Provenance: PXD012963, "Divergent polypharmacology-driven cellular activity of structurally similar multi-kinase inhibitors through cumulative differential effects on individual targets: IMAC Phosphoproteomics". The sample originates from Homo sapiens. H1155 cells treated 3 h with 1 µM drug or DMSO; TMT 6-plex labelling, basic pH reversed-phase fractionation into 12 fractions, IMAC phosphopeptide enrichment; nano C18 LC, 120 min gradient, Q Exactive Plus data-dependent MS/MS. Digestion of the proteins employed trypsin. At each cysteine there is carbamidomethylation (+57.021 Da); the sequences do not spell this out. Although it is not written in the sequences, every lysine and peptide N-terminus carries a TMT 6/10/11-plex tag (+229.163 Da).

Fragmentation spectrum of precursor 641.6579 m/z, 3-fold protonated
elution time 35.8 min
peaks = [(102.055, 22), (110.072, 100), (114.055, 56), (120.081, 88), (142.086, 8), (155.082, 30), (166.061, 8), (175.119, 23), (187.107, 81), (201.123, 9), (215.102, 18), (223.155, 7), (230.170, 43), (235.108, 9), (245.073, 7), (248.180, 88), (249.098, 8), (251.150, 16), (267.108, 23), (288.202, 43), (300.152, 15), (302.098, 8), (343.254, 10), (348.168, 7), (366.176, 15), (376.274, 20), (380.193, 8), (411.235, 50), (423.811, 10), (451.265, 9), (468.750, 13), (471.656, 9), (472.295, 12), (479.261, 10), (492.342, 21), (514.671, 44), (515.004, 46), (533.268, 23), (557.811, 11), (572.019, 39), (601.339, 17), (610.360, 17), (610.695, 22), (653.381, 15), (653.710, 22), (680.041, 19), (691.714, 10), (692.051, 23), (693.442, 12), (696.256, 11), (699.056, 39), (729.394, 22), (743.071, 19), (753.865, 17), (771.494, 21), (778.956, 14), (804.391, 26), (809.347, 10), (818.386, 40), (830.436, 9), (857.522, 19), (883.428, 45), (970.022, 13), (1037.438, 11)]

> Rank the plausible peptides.
LEEQEEDTFRELR, confident, 99%

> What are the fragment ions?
{"102.06": "imm. E", "120.08": "imm. F", "175.12": "y1", "230.17": "tag ion", "288.20": "y2", "343.25": "b1", "411.24": "y6 2+", "468.75": "y7 2+", "472.30": "b2", "533.27": "y8 2+", "601.34": "b3", "729.39": "b4", "753.87": "b10 2+", "818.39": "b11 2+"}

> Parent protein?
ATPase family AAA domain-containing protein 2 (ATAD2, Q6PL18), residues 978 to 990.

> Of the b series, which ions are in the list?
b1, b2, b3, b4, b10 and b11.

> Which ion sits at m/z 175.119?
The peak at m/z 175.119 is the ion y1, which here means the last residue (R), charge 1+.